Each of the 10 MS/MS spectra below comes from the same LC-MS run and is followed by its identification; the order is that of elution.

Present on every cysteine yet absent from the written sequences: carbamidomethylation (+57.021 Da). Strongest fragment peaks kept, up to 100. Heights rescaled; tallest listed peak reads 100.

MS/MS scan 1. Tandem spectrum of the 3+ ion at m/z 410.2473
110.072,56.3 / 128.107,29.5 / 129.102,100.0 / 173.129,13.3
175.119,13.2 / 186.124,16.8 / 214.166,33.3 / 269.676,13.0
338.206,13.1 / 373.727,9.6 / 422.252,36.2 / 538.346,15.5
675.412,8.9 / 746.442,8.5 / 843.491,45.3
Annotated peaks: 110.072 imm(H) | 173.129 a2 | 175.119 y1 | 186.124 GK internal | 269.676 y4^2 | 338.206 y5^2 | 373.727 y6^2 | 422.252 y7^2 | 538.346 y4 | 675.412 y5 | 746.442 y6 | 843.491 y7
Sequences that fit: {"VTGKPAHHLLR": "99%"}
Calculated mass: 1227.7200 Da; Explained intensity: 61%; Bond coverage: 5 of 10; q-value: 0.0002; Source protein: Tryptophan--tRNA ligase, cytoplasmic (DPMN_097311, A0A9D4R5M3); Neutral mass: 1227.720 Da

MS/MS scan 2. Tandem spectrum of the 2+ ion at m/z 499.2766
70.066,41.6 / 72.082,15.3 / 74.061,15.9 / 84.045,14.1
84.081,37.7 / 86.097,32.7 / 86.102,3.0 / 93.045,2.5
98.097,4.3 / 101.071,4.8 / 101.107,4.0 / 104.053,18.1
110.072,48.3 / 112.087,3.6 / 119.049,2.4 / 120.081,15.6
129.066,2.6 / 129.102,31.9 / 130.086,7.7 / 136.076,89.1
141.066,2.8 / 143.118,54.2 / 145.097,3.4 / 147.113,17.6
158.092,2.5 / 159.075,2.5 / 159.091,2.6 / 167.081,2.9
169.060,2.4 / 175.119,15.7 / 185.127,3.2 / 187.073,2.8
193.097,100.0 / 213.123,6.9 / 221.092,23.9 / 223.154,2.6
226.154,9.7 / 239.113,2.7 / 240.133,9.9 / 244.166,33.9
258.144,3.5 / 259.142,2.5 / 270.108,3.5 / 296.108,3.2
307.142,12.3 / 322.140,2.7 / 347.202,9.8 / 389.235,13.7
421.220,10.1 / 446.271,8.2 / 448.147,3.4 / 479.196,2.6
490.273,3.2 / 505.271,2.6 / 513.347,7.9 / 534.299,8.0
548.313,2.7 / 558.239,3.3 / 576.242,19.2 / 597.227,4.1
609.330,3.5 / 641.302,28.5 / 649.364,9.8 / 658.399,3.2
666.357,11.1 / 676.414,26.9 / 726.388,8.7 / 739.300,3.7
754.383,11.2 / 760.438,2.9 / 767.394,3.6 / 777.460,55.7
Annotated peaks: 70.066 imm(P) | 74.061 imm(T) | 84.081 imm(K-NH3) | 86.097 imm(L/I) | 101.107 imm(K) | 112.087 imm(R-NH3) | 129.102 y1-H2O | 130.086 y1-NH3 | 136.076 imm(Y) | 147.113 y1 | 193.097 a2 | 221.092 b2 | 226.154 y2-H2O | 244.166 y2 | 322.140 b3 | 389.235 y6^2 | 421.220 TYR internal | 490.273 parent-H2O^2 | 513.347 y4 | 534.299 TYRI internal | 641.302 b5 | 676.414 y5 | 726.388 a6 | 754.383 b6 | 760.438 y6-NH3 | 777.460 y6
Sequences that fit: {"GYTYRIPK": "99%"}
Calculated mass: 996.5393 Da; Explained intensity: 63%; Bond coverage: 6 of 7; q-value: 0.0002; Neutral mass: 996.539 Da
Likely co-fragmented peptide: HTDDQMTGYVATR, charge 3, m/z 498.89; its peaks: 175.119 y1 | 239.113 b2 | 347.202 y3 | 446.271 y4 | 597.227 b5 | 609.330 y5 | 666.357 y6

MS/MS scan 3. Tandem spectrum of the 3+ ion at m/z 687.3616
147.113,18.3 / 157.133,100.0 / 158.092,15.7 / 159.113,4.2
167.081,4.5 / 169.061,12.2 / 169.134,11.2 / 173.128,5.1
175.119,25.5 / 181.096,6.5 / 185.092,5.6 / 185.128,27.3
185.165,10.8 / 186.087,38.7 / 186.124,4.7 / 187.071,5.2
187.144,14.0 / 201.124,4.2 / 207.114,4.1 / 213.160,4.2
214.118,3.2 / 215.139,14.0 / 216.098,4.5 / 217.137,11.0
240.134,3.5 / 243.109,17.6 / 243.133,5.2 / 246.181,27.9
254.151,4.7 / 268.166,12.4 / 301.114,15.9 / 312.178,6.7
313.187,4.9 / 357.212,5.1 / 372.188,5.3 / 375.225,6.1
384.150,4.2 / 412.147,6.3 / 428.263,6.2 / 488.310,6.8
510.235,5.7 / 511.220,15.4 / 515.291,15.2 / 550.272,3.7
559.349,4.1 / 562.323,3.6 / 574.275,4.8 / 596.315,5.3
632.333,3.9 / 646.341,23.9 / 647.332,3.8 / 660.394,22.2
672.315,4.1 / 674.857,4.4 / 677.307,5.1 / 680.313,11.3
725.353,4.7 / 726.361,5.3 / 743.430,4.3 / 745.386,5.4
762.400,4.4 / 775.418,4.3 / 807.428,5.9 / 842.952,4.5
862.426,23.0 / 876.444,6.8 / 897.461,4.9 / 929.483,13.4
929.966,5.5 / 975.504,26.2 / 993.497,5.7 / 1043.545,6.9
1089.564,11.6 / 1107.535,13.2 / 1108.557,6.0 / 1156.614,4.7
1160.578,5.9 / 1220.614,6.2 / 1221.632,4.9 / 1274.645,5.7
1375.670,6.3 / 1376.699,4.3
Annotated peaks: 147.113 y1 | 157.133 a2 | 185.128 b2 | 246.181 y2 | 301.114 GEN internal | 313.187 b3 | 357.212 y3-H2O | 375.225 y3 | 488.310 y4 | 559.349 y5 | 660.394 y6 | 674.857 y12^2 | 743.430 y7-CH4SO | 807.428 y7 | 929.483 y17-H2O^2 | 929.966 y17-NH3^2 | 993.497 y9 | 1107.535 y10 | 1156.614 y11-CH4SO | 1220.614 y11
Sequences that fit: {"AIQGENVKLNDAM[Oxidation]TALEVK": "99%"}
Calculated mass: 2059.0620 Da; Explained intensity: 36%; Bond coverage: 13 of 18; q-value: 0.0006; Neutral mass: 2059.063 Da
Likely co-fragmented peptide: NAGLTILTNANVNAEHIHR, charge 3, m/z 686.70; its peaks: 175.119 y1 | 186.087 b2 | 243.109 b3 | 312.178 y2 | 562.323 y4 | 762.400 y6 | 876.444 y7

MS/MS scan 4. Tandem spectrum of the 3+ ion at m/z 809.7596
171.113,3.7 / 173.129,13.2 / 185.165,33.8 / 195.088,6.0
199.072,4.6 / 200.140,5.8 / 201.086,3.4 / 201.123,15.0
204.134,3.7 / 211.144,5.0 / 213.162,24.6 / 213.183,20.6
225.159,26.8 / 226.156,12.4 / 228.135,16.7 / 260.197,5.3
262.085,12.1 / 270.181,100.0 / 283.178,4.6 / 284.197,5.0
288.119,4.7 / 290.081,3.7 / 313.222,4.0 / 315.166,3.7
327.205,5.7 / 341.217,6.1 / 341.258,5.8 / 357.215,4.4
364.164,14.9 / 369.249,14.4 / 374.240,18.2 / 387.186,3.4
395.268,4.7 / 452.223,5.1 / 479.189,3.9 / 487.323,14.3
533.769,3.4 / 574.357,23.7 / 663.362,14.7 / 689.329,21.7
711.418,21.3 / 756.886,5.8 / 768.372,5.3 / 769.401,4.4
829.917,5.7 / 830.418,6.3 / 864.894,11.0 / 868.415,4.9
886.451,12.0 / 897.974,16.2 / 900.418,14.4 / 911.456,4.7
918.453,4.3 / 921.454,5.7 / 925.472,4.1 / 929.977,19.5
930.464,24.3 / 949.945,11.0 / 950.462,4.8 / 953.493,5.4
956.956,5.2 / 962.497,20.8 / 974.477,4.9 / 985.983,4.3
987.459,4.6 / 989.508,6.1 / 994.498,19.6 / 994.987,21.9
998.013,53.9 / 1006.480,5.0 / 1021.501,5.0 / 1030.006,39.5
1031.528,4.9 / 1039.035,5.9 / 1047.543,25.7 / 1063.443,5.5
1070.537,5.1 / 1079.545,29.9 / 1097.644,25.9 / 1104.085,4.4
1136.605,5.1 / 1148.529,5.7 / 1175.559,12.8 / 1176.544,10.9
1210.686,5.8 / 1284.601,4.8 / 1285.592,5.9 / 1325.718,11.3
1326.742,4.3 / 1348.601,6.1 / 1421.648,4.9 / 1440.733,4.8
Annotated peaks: 260.197 y2 | 270.181 b3 | 284.197 IVA internal | 288.119 AES internal | 315.166 SLN internal | 341.217 LNI internal | 357.215 y3-NH3 | 369.249 b4 | 374.240 y3 | 387.186 VAES internal | 452.223 HSLN internal | 487.323 y4 | 574.357 y5 | 663.362 y11^2 | 711.418 y6 | 829.917 y14^2 | 830.418 y14^2 iso1 | 886.451 y15^2 | 897.974 y16-CH4SO^2 | 918.453 b17-H2O^2 | 921.454 y16-NH3^2 | 929.977 y16^2 | 962.497 y17-CH4SO^2 | 985.983 y17-NH3^2 | 994.498 y17^2 | 998.013 y18-CH4SO^2 | 1021.501 y18-NH3^2 | 1030.006 y18^2 | 1047.543 y19-CH4SO^2 | 1070.537 y19-H2O^2 | 1079.545 y19^2 | 1210.686 y10 | 1325.718 y11 | 1440.733 y12
Sequences that fit: {"GVIVAESIM[Oxidation]ADDRETLHSLNIK": "99%"}
Calculated mass: 2426.2475 Da; Explained intensity: 50%; Bond coverage: 14 of 21; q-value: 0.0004; Source protein: Vitellogenin domain-containing protein (DPMN_192633, A0A9D4BFA6); Neutral mass: 2426.257 Da

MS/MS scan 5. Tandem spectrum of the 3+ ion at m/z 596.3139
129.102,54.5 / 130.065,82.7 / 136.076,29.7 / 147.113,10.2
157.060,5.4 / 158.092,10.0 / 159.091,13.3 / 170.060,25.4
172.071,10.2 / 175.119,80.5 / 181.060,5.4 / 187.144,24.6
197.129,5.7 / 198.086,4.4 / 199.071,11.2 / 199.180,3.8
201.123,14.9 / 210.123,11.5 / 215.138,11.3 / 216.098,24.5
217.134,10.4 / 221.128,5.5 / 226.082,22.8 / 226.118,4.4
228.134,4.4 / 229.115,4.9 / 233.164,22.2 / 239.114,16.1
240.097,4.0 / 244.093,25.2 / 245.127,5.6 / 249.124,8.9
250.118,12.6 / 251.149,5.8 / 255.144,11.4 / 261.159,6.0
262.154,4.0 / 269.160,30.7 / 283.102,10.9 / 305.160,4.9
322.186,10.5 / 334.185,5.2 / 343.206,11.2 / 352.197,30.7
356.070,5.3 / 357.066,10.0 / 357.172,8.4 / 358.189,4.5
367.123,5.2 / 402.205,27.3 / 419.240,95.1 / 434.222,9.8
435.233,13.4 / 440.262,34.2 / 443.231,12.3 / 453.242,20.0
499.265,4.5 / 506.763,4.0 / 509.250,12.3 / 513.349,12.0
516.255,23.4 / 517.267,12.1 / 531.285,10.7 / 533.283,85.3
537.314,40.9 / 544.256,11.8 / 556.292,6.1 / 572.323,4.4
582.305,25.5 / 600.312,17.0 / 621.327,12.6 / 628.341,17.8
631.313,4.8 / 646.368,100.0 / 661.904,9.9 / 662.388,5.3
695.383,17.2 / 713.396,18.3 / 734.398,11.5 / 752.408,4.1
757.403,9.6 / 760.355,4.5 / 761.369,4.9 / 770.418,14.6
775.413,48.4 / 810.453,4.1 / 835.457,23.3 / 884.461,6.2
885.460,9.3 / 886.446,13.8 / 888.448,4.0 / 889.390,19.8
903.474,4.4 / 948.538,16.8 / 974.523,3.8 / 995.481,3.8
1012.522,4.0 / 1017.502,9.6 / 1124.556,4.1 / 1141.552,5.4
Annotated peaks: 158.092 y1-NH3 | 172.071 GN internal | 175.119 y1 | 187.144 a2 | 197.129 b2-H2O | 210.123 y3^2 | 215.138 b2 | 217.134 PF-CO internal | 221.128 TF-CO internal | 228.134 LN internal | 233.164 FL-CO internal | 239.114 HT internal | 245.127 PF internal | 249.124 TF internal | 251.149 IH internal | 261.159 FL internal | 305.160 y2-NH3 | 322.186 y2 | 334.185 b3-H2O | 352.197 b3 | 419.240 y3 | 434.222 b8-NH3^2 | 435.233 b4-H2O | 443.231 y7-H2O^2 | 453.242 b4 | 499.265 IHTF internal | 506.763 b9^2 | 516.255 y4-NH3 | 533.283 y4 | 582.305 b5-H2O | 600.312 b5 | 646.368 y5 | 695.383 b6-H2O | 713.396 b6 | 752.408 b7-H2O | 757.403 y6-H2O | 770.418 b7 | 775.413 y6 | 884.461 b8 | 885.460 y7-H2O | 886.446 y7-NH3 | 903.474 y7 | 995.481 b9-NH3 | 1012.522 b9 | 1017.502 y8 | 1141.552 b10
Sequences that fit: {"TIHTFLGNQELNPFR": "99%"}
Calculated mass: 1785.9162 Da; Explained intensity: 53%; Bond coverage: 13 of 14; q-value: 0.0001; Source protein: Uncharacterized protein (DPMN_109762, A0A9D4KAV0); Neutral mass: 1785.920 Da

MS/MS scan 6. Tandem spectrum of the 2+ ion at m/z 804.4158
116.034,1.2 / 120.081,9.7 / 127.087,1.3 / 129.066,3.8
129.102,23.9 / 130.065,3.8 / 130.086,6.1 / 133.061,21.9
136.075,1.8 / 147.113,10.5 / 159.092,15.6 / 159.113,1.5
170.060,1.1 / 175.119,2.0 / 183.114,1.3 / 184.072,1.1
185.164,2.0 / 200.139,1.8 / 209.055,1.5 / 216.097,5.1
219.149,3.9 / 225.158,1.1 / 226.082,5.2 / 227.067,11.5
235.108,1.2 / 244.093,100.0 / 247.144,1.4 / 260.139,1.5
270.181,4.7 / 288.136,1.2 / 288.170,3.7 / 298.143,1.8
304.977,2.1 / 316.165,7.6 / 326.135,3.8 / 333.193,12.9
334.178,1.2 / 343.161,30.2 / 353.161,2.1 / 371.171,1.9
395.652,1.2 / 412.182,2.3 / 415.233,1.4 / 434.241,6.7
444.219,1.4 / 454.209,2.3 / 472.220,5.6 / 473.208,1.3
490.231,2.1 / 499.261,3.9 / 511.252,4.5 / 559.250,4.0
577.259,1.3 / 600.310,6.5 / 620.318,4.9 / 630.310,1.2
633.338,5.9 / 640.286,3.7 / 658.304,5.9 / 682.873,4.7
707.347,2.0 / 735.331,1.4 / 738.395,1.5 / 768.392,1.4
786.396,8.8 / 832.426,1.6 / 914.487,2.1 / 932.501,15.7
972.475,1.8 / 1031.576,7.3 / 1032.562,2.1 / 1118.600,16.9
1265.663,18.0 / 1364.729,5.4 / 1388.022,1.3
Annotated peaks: 120.081 imm(F) | 129.102 y1-H2O | 130.086 y1-NH3 | 147.113 y1 | 159.092 imm(W) | 216.097 a2 | 219.149 VF-CO internal | 226.082 b2-H2O | 227.067 b2-NH3 | 235.108 FS internal | 244.093 b2 | 247.144 VF internal | 260.139 WT-CO internal | 288.136 WT internal | 316.165 y2-NH3 | 326.135 b3-NH3 | 333.193 y2 | 334.178 VFS internal | 343.161 b3 | 353.161 PSW-H2O internal | 371.171 PSW internal | 434.241 y3 | 472.220 b4-H2O | 473.208 b4-NH3 | 490.231 b4 | 559.250 b5-H2O | 577.259 b5 | 620.318 y4 | 633.338 y10^2 | 658.304 PSWTW internal | 682.873 y11^2 | 707.347 y5 | 738.395 y12-NH3^2 | 786.396 y6-H2O | 914.487 y7-H2O | 932.501 y7 | 1031.576 y8 | 1118.600 y9 | 1265.663 y10 | 1364.729 y11
Sequences that fit: {"DQVFSVKPSWTWK": "99%"}
Calculated mass: 1606.8144 Da; Explained intensity: 79%; Bond coverage: 10 of 12; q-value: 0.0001; Source protein: VWFD domain-containing protein (DPMN_105036, A0A9D4H8U5); Neutral mass: 1606.817 Da

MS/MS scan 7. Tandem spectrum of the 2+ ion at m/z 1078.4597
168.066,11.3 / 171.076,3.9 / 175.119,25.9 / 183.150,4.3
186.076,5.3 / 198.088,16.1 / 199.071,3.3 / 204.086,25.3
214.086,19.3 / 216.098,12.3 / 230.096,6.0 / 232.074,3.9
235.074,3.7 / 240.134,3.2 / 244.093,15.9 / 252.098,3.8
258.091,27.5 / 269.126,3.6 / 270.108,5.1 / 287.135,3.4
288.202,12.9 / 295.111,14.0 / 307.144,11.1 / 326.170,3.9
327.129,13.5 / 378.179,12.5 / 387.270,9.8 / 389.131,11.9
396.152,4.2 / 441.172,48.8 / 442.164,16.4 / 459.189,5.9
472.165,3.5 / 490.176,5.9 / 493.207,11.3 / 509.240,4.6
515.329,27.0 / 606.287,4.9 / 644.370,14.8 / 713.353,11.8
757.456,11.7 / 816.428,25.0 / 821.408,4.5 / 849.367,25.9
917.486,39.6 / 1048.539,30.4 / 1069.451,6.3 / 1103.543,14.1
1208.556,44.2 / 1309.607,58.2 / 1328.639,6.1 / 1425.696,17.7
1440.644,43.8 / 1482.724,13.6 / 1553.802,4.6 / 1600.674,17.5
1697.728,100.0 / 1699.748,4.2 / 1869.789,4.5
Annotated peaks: 175.119 y1 | 198.088 b2-H2O | 199.071 b2-NH3 | 216.098 b2 | 230.096 PC-CO internal | 244.093 AGD internal | 258.091 PC internal | 269.126 b3-H2O | 270.108 b3-NH3 | 287.135 b3 | 288.202 y2 | 327.129 b4-NH3 | 387.270 y3 | 389.131 PCM internal | 441.172 b5-H2O | 490.176 PCMT internal | 515.329 y5 | 644.370 y6 | 757.456 y7 | 849.367 y14^2 | 917.486 y8 | 1069.451 parent-H2O^2 | 1208.556 y10 | 1309.607 y11 | 1440.644 y12 | 1600.674 y13 | 1697.728 y14 | 1869.789 y16
Sequences that fit: {"QSAGDPCMTCMCLEGAVLR": "99%"}
Calculated mass: 2154.8989 Da; Explained intensity: 67%; Bond coverage: 14 of 18; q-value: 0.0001; Source protein: Uncharacterized protein (DPMN_083226, A0A9D4BI20); Neutral mass: 2154.905 Da

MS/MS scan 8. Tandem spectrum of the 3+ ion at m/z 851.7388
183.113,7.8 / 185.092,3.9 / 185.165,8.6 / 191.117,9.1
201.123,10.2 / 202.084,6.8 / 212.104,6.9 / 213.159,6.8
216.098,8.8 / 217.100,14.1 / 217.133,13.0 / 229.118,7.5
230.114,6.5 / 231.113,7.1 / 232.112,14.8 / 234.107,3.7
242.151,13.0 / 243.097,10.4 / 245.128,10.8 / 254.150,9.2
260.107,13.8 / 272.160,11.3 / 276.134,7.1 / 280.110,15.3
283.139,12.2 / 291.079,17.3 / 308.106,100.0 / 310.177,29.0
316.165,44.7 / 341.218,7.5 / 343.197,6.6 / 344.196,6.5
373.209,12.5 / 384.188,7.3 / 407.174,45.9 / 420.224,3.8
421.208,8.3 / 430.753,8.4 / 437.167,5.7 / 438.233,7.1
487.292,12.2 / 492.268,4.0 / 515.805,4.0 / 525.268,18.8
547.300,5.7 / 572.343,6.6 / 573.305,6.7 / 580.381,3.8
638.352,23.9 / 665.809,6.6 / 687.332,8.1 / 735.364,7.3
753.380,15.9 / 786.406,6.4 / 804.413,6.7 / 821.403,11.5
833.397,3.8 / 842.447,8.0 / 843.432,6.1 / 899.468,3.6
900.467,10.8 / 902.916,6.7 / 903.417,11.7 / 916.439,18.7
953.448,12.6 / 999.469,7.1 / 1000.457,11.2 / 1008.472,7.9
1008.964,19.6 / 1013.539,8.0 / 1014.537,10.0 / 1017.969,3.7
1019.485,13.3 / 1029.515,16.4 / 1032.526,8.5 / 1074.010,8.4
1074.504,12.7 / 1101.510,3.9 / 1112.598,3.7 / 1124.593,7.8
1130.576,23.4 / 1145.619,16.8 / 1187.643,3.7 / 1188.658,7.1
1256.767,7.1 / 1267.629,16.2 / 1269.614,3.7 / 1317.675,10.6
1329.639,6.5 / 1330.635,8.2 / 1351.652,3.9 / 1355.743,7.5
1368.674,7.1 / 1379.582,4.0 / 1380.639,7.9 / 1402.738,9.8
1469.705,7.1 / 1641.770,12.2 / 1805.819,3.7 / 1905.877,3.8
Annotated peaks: 183.113 LS-H2O internal | 185.165 VI-CO internal | 201.123 LS internal | 212.104 QT-H2O internal | 213.159 VI internal | 216.098 SQ internal | 229.118 DL internal | 230.114 QT internal | 232.112 CV-CO internal | 242.151 IQ internal | 260.107 CV internal | 280.110 a2 | 308.106 b2 | 310.177 y2 | 341.218 VIQ internal | 343.197 IQT internal | 407.174 b3 | 420.224 y3-H2O | 421.208 y3-NH3 | 437.167 TYGD internal | 438.233 y3 | 525.268 y4 | 638.352 y5 | 735.364 y12^2 | 753.380 y6 | 821.403 y14^2 | 902.916 y15^2 | 903.417 y15^2 iso1 | 916.439 y7 | 953.448 y16^2 | 1008.472 y17-H2O^2 | 1008.964 y17-NH3^2 | 1029.515 y8 | 1074.010 y18^2 | 1074.504 y18^2 iso1 | 1130.576 y9 | 1267.629 y10 | 1351.652 y11-NH3 | 1368.674 y11 | 1469.705 y12 | 1641.770 y14 | 1905.877 y16
Sequences that fit: {"FCVIQTYGDTTHTLYDLSQYK": "99%"}
Calculated mass: 2552.1893 Da; Explained intensity: 55%; Bond coverage: 16 of 20; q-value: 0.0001; Source protein: 4-hydroxyphenylpyruvate dioxygenase (DPMN_100231, A0A9D4LGE7); Neutral mass: 2552.195 Da

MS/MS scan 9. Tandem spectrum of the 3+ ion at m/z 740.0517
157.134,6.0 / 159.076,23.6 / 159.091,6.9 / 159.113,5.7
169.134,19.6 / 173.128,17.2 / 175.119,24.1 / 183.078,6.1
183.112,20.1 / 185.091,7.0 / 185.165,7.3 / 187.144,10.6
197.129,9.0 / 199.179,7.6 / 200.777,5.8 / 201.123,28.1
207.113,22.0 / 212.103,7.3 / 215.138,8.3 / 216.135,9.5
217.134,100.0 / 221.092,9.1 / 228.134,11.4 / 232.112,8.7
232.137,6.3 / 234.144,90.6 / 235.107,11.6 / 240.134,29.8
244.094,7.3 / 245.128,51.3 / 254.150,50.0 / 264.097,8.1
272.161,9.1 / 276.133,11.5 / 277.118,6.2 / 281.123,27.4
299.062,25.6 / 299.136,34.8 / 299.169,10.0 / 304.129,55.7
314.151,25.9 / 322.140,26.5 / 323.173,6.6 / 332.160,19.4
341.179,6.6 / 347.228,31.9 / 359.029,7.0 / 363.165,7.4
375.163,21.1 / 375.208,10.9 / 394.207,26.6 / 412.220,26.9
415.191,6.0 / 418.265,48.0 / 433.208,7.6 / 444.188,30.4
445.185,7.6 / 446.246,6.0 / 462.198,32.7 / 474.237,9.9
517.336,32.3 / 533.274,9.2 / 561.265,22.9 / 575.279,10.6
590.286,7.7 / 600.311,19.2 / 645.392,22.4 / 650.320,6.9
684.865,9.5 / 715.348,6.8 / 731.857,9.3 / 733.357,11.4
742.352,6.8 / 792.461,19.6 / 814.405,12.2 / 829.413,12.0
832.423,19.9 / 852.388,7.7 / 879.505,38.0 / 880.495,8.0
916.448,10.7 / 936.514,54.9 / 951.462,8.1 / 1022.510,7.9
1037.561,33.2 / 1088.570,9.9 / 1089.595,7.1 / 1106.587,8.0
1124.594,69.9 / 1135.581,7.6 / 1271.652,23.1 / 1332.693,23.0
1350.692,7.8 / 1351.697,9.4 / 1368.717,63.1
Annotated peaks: 159.076 b2 | 169.134 VP-CO internal | 187.144 TI-CO internal | 197.129 VP internal | 201.123 y4-NH3^2 | 207.113 AY-CO internal | 215.138 TI internal | 216.135 y2-H2O | 217.134 PF-CO internal | 221.092 YG internal | 228.134 QV internal | 234.144 y2 | 235.107 AY internal | 245.128 PF internal | 254.150 b3-H2O | 272.161 b3 | 276.133 FQ internal | 299.169 QVA internal | 304.129 SAY-H2O internal | 314.151 PFS-H2O internal | 322.140 SAY internal | 332.160 PFS internal | 341.179 b4-H2O | 347.228 y3 | 363.165 SFQ internal | 412.220 b5-H2O | 418.265 y4 | 433.208 PFST internal | 517.336 y5 | 575.279 b6-H2O | 645.392 y6 | 650.320 b7 | 684.865 y13^2 | 733.357 b8-H2O | 792.461 y7 | 832.423 b9-H2O | 936.514 y9 | 1037.561 y10 | 1106.587 y11-H2O | 1124.594 y11 | 1271.652 y12 | 1350.692 y13-H2O | 1351.697 y13-NH3 | 1368.717 y13
Sequences that fit: {"GTISAYGTVPFSTGSFQVAISK": "99%"}
Calculated mass: 2217.1317 Da; Explained intensity: 63%; Bond coverage: 14 of 21; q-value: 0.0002; Source protein: Uncharacterized protein (DPMN_108715, A0A9D4K9F4); Neutral mass: 2217.133 Da

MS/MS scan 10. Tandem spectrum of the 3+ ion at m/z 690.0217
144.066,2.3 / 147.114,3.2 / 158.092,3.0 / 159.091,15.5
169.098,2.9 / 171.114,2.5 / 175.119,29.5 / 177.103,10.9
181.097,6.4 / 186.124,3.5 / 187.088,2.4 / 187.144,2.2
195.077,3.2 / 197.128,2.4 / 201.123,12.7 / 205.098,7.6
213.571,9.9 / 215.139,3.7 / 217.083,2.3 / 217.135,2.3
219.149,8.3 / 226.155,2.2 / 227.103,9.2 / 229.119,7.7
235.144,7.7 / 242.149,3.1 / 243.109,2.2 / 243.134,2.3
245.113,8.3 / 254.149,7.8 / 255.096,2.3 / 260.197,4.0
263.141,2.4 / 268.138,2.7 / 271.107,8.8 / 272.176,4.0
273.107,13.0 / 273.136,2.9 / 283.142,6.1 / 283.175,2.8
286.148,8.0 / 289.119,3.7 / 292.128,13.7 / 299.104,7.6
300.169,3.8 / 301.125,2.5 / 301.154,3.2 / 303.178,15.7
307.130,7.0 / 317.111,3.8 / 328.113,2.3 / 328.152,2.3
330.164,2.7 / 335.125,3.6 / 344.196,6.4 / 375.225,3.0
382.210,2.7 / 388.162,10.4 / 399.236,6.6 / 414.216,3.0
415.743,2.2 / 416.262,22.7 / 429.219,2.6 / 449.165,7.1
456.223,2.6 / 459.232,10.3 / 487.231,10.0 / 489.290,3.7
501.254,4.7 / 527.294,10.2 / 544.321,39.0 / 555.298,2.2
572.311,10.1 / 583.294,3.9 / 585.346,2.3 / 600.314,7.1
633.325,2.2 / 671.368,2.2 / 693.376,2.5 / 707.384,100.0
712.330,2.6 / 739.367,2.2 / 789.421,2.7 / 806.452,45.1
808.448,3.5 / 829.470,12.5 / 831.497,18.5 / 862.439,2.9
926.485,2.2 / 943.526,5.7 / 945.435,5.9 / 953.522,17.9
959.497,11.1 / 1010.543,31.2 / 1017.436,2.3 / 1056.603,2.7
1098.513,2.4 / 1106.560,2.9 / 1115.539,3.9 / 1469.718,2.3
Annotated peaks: 158.092 y1-NH3 | 159.091 imm(W) | 169.098 b2-H2O | 171.114 LG internal | 175.119 y1 | 177.103 GF-CO internal | 201.123 DL-CO internal | 205.098 GF internal | 215.139 IE-CO internal | 217.083 TD internal | 229.119 DL internal | 235.144 VY-CO internal | 242.149 QL internal | 243.134 IE internal | 263.141 VY internal | 272.176 WI-CO internal | 283.142 b3-H2O | 286.148 y2-NH3 | 292.128 YQ internal | 300.169 WI internal | 301.154 b3 | 303.178 y2 | 330.164 TDL internal | 388.162 SNW internal | 399.236 y3-NH3 | 414.216 NWI internal | 416.262 y3 | 487.231 b4 | 527.294 y4-NH3 | 544.321 y4 | 583.294 b5-NH3 | 600.314 b5 | 707.384 y5 | 712.330 b6-NH3 | 789.421 y6-NH3 | 806.452 y6 | 945.435 b8 | 953.522 y7 | 1010.543 y8 | 1098.513 b10-NH3 | 1115.539 b10
Sequences that fit: {"VSNWIETDLGFVYQLQR": "99%"}
Calculated mass: 2067.0425 Da; Explained intensity: 64%; Bond coverage: 12 of 16; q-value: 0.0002; Source protein: Maltase (DPMN_083432, A0A9D3Y8W0); Neutral mass: 2067.043 Da

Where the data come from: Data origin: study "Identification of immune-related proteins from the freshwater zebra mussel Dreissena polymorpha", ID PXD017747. Sample origin: Dreissena polymorpha. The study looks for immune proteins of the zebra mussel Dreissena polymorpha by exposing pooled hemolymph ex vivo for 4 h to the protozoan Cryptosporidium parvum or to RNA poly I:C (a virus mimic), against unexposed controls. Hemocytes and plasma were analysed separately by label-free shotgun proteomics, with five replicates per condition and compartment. Digested with trypsin. The data come from Q Exactive HF.